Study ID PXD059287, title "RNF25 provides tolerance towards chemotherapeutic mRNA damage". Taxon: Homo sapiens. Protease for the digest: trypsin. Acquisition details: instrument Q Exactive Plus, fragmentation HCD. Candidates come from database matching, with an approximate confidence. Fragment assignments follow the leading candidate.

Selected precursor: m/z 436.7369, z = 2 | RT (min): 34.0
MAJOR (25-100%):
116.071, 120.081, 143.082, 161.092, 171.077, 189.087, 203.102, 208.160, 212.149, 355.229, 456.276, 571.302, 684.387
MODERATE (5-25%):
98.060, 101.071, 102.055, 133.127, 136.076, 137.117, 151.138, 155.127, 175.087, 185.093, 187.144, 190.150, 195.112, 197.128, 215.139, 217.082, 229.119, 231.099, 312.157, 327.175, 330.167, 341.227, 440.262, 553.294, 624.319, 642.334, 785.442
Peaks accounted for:
| m/z | ion |
|---|---|
| 120.081 | Imm-F |
| 133.127 | y1-18 |
| 151.138 | y1 |
| 161.092 | a2 |
| 171.077 | b2-18 |
| 187.144 | internal-TL-28 |
| 189.087 | b2 |
| 190.150 | y2-18 |
| 197.128 | internal-TL-18 |
| 208.160 | y2 |
| 215.139 | internal-TL |
| 217.082 | internal-DT |
| 229.119 | internal-LD |
| 312.157 | internal-TLD-18 |
| 330.167 | internal-TLD |
| 355.229 | y3 |
| 456.276 | y4 |
| 553.294 | y5-18 |
| 571.302 | y5 |
| 684.387 | y6 |
| 785.442 | y7 |
Best hit: STLDTFGK(+4.03) (prob. 0.99)
Modified residues: a SILAC label on K8
Chemical formula: C38H57[2H]4N9O14
Backbone bonds with an ion: 7 of 7
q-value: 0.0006
Residues the ladder does not order: none